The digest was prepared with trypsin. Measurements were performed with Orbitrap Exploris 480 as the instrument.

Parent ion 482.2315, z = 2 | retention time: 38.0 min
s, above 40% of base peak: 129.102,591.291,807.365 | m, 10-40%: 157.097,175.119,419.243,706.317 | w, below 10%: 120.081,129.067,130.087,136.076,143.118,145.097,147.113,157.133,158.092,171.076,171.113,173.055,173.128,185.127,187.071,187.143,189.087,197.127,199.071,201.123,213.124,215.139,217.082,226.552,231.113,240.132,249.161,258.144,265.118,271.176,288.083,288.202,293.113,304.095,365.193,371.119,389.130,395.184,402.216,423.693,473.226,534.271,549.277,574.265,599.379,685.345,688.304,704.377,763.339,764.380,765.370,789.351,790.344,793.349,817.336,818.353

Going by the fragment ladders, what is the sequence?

The precursor at m/z 482.2315, charge 2+, has a neutral mass of 962.448 Da.

y series, reading in from the C-terminus, initial value water plus a proton (19.018):
y1 175.119: +156.101 = R
y2 288.202: +113.083 = L/I
y3 419.243: +131.041 = M
y4 534.271: +115.028 = D
y5 591.291: +57.020 = G
y6 706.317: +115.026 = D
y7 807.365: +101.048 = T
What is left from the last y ion to MH+: 156.09 = possibly R, or G + V

The b series goes from the N-terminus, and its starting value is a proton (1.007):
b(n) 157.097: +156.090 = possibly R, or G + V
b(n) 258.144: +101.047 = T
b(n) 789.351: +531.207 = a gap, left open
Gap between the last b ion and the whole peptide (MH+, less water): 156.09 = R

From these steps alone: {156.090}TDGDMLR. L = Leu or Ile.

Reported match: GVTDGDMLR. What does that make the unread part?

156.090 Da is GV, whose residues add up to 156.090.
Peptide mass: 962.449 Da (calculated).

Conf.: secure
What each peak is: a2 129.102; b2 157.097; y1-NH3 158.092; DG internal 173.055; VT-CO internal 173.128; y1 175.119; TD-CO internal 189.087; TD-H2O internal 199.071; VT internal 201.123; TD internal 217.082; b3-H2O 240.132; b3 258.144; y2-NH3 271.176; DGD internal 288.083; y2 288.202; GDM internal 304.095; TDGD internal 389.130; y7-H2O++ 395.184; y3-NH3 402.216; y3 419.243; prec-H2O++ 473.226; y4 534.271; y5-NH3 574.265; y5 591.291; y6-H2O 688.304; y6 706.317; b8 789.351; y7-NH3 790.344; y7 807.365